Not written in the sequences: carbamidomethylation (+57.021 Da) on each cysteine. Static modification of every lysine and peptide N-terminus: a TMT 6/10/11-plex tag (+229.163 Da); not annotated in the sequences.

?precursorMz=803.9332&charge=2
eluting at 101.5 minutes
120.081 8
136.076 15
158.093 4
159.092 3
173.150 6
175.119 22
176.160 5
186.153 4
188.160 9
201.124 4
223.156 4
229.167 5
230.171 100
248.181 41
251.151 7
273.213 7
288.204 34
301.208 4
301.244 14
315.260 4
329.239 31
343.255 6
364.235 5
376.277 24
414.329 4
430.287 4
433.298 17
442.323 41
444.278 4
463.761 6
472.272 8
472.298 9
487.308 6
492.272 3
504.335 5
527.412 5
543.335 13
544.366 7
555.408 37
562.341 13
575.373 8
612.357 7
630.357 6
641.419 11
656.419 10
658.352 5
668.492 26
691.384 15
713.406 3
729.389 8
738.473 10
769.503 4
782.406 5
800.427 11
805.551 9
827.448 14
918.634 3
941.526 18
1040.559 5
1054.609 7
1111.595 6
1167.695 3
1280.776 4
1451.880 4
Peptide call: AGNWAAIYQDIR
Reliability: very strong, 99%
Close rivals: none
Chemical formula: C70[13C]4H112N19[15N]O20
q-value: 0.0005
From protein: Tyrosine-protein phosphatase non-receptor type 1 (Ptpn1, P35821)
Location: 13-24
Organism: Mus musculus
Measured neutral mass: 1605.852 Da
Assignments: y1 at 175.119, y2 at 288.204, b1 at 301.208, b3 at 472.272, b4 at 658.352, b5 at 729.389, b6 at 800.427, y1-NH3 at 158.093, a1 at 273.213, a3 at 444.278, a4 at 630.357, immonium Y at 136.076, immonium W at 159.092, tag ion at 230.171
Apparently also in the isolation window: LEAIITPPPAK/2 at m/z 804.51, with y1 at 376.277, b2 at 472.298, b3 at 543.335, y3 at 544.366, y4 at 641.419, b4 at 656.419, y5 at 738.473, b5 at 769.503

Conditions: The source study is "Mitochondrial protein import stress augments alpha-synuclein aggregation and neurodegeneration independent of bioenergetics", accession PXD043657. The sample derives from Mus musculus. Protease: trypsin. MS instrument: Orbitrap Fusion Lumos.